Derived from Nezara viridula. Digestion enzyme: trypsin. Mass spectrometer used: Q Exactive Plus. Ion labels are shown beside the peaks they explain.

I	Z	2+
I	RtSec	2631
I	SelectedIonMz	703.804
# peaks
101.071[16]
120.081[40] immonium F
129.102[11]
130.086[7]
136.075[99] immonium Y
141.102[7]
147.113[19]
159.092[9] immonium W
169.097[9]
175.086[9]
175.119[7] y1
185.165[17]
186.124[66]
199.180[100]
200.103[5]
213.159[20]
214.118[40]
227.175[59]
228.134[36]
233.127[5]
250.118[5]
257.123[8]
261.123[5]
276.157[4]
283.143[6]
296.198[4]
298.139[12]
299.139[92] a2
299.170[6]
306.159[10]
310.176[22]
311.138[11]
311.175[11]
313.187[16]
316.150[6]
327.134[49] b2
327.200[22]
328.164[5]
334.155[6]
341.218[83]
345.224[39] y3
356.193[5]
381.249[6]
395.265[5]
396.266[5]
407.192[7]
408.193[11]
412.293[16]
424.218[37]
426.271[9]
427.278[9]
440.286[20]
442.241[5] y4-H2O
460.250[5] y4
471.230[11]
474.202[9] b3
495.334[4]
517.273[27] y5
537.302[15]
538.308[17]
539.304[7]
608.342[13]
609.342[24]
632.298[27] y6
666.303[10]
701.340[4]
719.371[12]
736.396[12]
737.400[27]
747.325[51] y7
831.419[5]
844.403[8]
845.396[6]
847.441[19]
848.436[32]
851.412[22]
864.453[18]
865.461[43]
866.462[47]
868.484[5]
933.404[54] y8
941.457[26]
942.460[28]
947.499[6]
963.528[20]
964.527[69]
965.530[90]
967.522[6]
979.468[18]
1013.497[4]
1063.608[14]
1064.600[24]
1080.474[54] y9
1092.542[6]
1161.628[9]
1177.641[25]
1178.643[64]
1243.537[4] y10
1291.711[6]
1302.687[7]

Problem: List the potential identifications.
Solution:
- YYFWDDGN[Deamidated]GLR | very strong